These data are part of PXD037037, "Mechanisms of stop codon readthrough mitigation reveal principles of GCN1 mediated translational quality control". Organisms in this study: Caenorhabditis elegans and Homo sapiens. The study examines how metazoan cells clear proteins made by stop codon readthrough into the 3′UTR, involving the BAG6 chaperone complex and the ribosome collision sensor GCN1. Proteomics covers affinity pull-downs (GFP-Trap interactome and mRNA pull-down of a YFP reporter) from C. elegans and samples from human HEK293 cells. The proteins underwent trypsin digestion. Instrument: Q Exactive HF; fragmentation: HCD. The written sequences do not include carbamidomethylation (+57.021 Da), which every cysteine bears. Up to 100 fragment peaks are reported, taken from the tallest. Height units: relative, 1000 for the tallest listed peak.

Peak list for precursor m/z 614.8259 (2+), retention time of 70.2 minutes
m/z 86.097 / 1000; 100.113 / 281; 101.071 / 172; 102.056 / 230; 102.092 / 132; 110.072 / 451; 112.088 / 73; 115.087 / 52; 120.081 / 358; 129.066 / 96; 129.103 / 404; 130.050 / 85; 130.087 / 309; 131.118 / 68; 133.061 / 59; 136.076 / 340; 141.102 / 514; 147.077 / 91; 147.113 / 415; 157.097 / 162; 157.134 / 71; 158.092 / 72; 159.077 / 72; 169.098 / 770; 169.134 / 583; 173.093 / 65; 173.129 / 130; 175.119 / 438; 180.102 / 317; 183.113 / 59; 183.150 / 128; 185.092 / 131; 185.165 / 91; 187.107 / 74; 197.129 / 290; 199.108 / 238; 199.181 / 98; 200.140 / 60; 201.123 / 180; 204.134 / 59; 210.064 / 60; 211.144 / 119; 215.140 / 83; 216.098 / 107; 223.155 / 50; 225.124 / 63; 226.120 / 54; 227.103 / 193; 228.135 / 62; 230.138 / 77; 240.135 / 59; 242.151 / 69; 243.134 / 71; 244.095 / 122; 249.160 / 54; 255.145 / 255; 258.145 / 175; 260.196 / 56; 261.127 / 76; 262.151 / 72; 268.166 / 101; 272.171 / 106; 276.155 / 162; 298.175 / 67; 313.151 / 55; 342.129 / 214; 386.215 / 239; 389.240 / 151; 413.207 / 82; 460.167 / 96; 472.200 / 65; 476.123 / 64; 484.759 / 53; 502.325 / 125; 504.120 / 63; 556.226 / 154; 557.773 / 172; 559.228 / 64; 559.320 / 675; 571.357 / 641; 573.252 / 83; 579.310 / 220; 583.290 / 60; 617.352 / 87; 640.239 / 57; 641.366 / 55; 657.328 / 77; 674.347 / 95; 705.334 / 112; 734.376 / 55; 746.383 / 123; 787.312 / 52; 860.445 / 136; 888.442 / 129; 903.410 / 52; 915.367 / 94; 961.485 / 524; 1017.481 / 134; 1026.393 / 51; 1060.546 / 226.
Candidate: APVTNEDLLEK
Estimated confidence: 99%
Competing matches: none close
Chemical formula: C53H89N13O20
Precursor error: +2.1 ppm
Intensity explained: 34%
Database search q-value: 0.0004
Protein match: Calponin homology domain-containing protein (chdp-1, P91027)
Protein positions: 217-227
Cleavage: one end was not made by the enzyme
Residues whose order the peaks leave open: N5-E6
Assignments: {"86.097": "L/I immonium", "169.098": "b(2)", "961.485": "y(8)", "141.102": "a(2)", "147.113": "y(1)", "129.103": "y(1)-18", "130.087": "y(1)-17", "102.056": "E immonium", "1060.546": "y(9)", "579.310": "y(10)(2+)", "258.145": "y(2)-18", "276.155": "y(2)", "389.240": "y(3)", "860.445": "y(7)", "502.325": "y(4)", "268.166": "b(3)", "460.167": "internal TNED", "617.352": "y(5)", "298.175": "internal PVT"}